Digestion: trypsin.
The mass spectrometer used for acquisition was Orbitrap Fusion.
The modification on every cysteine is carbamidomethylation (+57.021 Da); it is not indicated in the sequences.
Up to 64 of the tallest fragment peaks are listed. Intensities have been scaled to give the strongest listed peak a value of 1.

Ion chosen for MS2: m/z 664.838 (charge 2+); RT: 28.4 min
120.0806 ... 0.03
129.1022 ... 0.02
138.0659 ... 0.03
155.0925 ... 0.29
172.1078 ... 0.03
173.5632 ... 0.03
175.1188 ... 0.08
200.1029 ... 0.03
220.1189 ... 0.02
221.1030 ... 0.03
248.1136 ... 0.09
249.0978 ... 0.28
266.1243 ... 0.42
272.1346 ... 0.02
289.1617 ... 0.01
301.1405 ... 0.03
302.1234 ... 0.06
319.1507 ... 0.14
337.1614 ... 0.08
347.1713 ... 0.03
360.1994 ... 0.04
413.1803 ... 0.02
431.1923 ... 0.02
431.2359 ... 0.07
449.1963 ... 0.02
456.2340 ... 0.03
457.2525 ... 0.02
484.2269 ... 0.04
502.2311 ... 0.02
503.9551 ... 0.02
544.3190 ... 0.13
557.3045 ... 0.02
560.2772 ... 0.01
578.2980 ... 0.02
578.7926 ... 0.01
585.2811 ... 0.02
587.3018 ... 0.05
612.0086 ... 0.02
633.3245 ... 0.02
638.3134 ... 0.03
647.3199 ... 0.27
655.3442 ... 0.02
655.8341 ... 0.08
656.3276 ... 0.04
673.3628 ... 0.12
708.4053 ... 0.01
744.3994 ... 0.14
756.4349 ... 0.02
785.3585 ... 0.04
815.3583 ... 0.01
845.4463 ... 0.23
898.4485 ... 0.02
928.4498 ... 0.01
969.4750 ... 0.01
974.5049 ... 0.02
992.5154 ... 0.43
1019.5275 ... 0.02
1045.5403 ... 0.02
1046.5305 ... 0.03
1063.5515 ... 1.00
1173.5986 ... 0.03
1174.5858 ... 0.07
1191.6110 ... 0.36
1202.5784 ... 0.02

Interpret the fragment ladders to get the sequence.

Precursor at m/z 664.838 and 2+, hence neutral mass 1327.661 Da.

The y ladder begins at 19.018 (water plus a proton) and is read from the C-terminus:
y1 175.1188: +156.1010 = R
y2 289.1617: +114.0429 = N
y3 360.1994: +71.0377 = A
y4 431.2359: +71.0365 = A
y5 544.3190: +113.0831 = L/I
y6 673.3628: +129.0438 = E
y7 744.3994: +71.0366 = A
y8 845.4463: +101.0469 = T
y9 992.5154: +147.0691 = F
y10 1063.5515: +71.0361 = A
y11 1191.6110: +128.0595 = Q
Subtracting the last y ion from MH+: 137.06 = H

b series, N-terminal residue first, counted from a proton (1.007):
b2 266.1243: +265.1170 = a gap consistent with H + Q
b3 337.1614: +71.0371 = A
b4 484.2269: +147.0655 = F
b5 585.2811: +101.0542 = T
b7 785.3585: +200.0774 = a gap consistent with A + E
b8 898.4485: +113.0900 = L/I
b9 969.4750: +71.0265 = A
Delta (MH+ - H2O - last b): 341.18 = residues not identified by this step

The peptide in the match is HQAFTAELAANR, at 1327.663 Da by calculation. The steps do not tell L from I, so the letters chosen there are not shown by the ladders.

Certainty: 0.99
Interpreted peaks:
mz,ion
120.0806,imm(F)
172.1078,int(QA-CO)
175.1188,y1
200.1029,int(QA)
248.1136,b2-H2O
249.0978,b2-NH3
266.1243,b2
272.1346,y2-NH3
289.1617,y2
319.1507,b3-H2O
337.1614,b3
347.1713,int(QAF)
360.1994,y3
431.2359,y4
456.2340,a4
484.2269,b4
544.3190,y5
585.2811,b5
587.3018,y11-H2O 2+
655.8341,precursor-H2O 2+
673.3628,y6
744.3994,y7
785.3585,b7
845.4463,y8
898.4485,b8
969.4750,b9
974.5049,y9-H2O
992.5154,y9
1045.5403,y10-H2O
1046.5305,y10-NH3
1063.5515,y10
1173.5986,y11-H2O
1174.5858,y11-NH3
1191.6110,y11